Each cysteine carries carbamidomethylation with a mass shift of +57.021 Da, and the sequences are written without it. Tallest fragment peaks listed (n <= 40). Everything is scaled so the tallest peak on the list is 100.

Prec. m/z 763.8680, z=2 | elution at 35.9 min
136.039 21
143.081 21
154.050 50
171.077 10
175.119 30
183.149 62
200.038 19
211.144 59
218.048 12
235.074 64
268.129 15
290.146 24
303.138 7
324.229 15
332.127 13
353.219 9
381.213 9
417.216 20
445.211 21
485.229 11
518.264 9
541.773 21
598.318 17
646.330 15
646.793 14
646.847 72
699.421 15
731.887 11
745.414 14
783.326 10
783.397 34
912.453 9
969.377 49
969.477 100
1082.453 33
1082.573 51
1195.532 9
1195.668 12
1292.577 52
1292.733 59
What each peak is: 175.12: y1; 290.15: y2; 235.07: b2; 332.13: b3; 445.21: b4; 171.08: b2-CH4SO; 268.13: b3-CH4SO; 381.21: b4-CH4SO; 417.22: a4
Proposed sequence: SM[+15.9949]PLIGEHQVEDR (high)
Mods: oxidation on M2 | Protein: Synapsin-2 (SYN2, Q92777) | Protein positions: 391-403 | Taxon: Homo sapiens | Measured neutral mass: 1525.721 Da | Residues the ladder does not order: S1-M2, I5-E11

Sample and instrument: This sample is of Homo sapiens origin. Experimental condition: clinical group: histologically normal; time: adult; material: frontal cortex; extract: basic reversed-phase peptide fractionation; method: basic reversed-phase fractionation, LTQ Orbitrap Elite; fraction: 20. How were the ions fragmented? By HCD.